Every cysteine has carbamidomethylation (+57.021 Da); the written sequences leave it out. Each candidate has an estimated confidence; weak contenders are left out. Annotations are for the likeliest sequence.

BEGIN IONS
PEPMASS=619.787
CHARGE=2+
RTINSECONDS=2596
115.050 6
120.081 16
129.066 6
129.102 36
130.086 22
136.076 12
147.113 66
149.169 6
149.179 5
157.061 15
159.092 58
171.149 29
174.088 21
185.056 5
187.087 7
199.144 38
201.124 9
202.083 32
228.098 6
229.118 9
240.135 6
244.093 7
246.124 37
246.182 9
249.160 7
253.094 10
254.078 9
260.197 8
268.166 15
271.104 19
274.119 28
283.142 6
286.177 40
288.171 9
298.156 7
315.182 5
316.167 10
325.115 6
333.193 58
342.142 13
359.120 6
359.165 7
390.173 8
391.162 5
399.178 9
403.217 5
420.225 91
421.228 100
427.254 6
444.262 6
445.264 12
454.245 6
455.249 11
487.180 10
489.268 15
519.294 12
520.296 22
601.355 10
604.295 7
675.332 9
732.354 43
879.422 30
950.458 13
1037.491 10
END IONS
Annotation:
  147.11 y(1)
  246.18 y(2)
  489.27 y(4)
  604.30 y(5)
  675.33 y(6)
  732.35 y(7)
  879.42 y(8)
  950.46 y(9)
  1037.49 y(10)
  202.08 b(2)
  129.10 y(1)-H2O
  130.09 y(1)-NH3
  185.06 b(2)-NH3
  271.10 b(3)-H2O
  342.14 b(4)-H2O
  174.09 a(2)
  244.09 GAD internal
  359.12 DNE internal
  391.16 FGAD internal
  120.08 Imm-F
Possible peptides:
* NSSAFGADNEVK 99%
Molecular formula: C51H79N15O21 | Intensity explained: 33% | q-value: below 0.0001 | Protein match: Hep/Hag repeat protein (HMPREF0397_2100, D5RFW5) | Residues: 470-481

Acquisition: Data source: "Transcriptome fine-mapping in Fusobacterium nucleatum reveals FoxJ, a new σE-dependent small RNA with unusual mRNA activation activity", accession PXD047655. The biological source of the sample is Fusobacterium nucleatum subsp. nucleatum ATCC 23726. Experimental condition: strain: ATCC 23726; material: cells; genome: NZ_CP028109.1. The proteins underwent trypsin digestion. The peptide ions were fragmented by HCD; the mass spectrometer was Orbitrap Fusion.